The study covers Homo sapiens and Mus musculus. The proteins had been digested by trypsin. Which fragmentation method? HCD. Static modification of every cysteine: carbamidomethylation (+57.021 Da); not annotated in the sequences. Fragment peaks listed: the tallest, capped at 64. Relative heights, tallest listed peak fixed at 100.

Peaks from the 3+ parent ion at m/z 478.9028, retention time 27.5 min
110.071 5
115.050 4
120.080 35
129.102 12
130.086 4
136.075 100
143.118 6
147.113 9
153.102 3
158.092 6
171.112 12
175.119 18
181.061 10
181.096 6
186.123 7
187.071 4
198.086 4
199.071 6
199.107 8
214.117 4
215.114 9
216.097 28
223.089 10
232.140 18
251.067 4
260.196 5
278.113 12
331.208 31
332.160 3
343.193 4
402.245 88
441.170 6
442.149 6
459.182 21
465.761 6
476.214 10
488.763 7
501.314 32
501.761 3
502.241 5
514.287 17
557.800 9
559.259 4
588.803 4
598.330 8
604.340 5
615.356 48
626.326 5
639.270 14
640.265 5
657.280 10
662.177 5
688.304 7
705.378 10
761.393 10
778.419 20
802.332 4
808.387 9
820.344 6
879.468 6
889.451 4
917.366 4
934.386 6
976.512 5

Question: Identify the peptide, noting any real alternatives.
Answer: SQGGEPTYNVAVGR - 99%

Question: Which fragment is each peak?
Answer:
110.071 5 ?
115.050 4 int(GG)
120.080 35 ?
129.102 12 ?
130.086 4 ?
136.075 100 immonium Y
143.118 6 int(VA-CO)
147.113 9 ?
153.102 3 ?
158.092 6 y1-NH3
171.112 12 int(VA)
175.119 18 y1
181.061 10 ?
181.096 6 int(PT-H2O)
186.123 7 int(NV-CO)
187.071 4 int(GE)
198.086 4 b2-H2O
199.071 6 b2-NH3
199.107 8 int(PT)
214.117 4 int(NV)
215.114 9 y2-NH3
216.097 28 b2
223.089 10 ?
232.140 18 y2
251.067 4 ?
260.196 5 ?
278.113 12 int(YN)
331.208 31 y3
332.160 3 ?
343.193 4 ?
402.245 88 y4
441.170 6 b5-H2O
442.149 6 ?
459.182 21 b5
465.761 6 ?
476.214 10 int(PTYN)
488.763 7 y9++
501.314 32 y5
501.761 3 ?
502.241 5 ?
514.287 17 ?
557.800 9 ?
559.259 4 ?
588.803 4 ?
598.330 8 y6-NH3
604.340 5 ?
615.356 48 y6
626.326 5 ?
639.270 14 b7-H2O
640.265 5 ?
657.280 10 b7
662.177 5 ?
688.304 7 ?
705.378 10 ?
761.393 10 y7-NH3
778.419 20 y7
802.332 4 b8-H2O
808.387 9 ?
820.344 6 b8
879.468 6 y8
889.451 4 ?
917.366 4 b9-NH3
934.386 6 b9
976.512 5 y9

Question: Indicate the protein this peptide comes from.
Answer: Profilin-2 (PFN2, P35080, Homo sapiens), residues 92 to 105 (not unique: other genes encoding it, 1).

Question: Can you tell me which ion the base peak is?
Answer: m/z 136.075 is assigned as immonium Y, that is, the immonium ion of tyrosine.

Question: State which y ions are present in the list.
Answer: y1, y2, y3, y4, y5, y6, y7, y8 and y9.